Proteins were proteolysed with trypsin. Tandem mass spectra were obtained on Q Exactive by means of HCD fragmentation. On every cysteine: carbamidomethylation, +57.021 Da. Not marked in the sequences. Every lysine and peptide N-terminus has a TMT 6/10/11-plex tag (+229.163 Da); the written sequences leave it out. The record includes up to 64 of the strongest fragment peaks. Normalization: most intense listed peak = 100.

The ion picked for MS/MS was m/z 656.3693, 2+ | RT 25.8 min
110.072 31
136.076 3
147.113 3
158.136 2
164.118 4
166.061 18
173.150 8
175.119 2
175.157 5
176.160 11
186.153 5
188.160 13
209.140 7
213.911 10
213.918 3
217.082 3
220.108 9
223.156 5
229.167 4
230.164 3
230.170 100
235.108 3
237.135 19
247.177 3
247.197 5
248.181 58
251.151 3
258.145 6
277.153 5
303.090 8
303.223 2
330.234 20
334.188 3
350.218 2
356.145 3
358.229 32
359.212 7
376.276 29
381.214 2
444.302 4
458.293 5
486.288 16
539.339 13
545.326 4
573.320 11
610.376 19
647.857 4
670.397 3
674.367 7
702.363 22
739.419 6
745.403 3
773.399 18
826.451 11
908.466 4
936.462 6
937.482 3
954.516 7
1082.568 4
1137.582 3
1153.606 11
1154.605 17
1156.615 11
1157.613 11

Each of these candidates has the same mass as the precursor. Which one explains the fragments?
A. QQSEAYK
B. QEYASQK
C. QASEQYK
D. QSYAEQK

QQSEAYK, listed as A.

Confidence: 99%
Assignments: Imm-Y = 136.076; cleaved tag = 230.170; a_1 = 330.234; b_1 = 358.229; y_1 = 376.276; a_2 = 458.293; b_2 = 486.288; y_2 = 539.339; a_3 = 545.326; b_3 = 573.320; y_3 = 610.376; prec-NH3(2+) = 647.857; a_4 = 674.367; b_4 = 702.363; y_4 = 739.419; a_5 = 745.403; b_5 = 773.399; y_5 = 826.451; a_6 = 908.466; b_6 = 936.462; y_6-NH3 = 937.482; y_6 = 954.516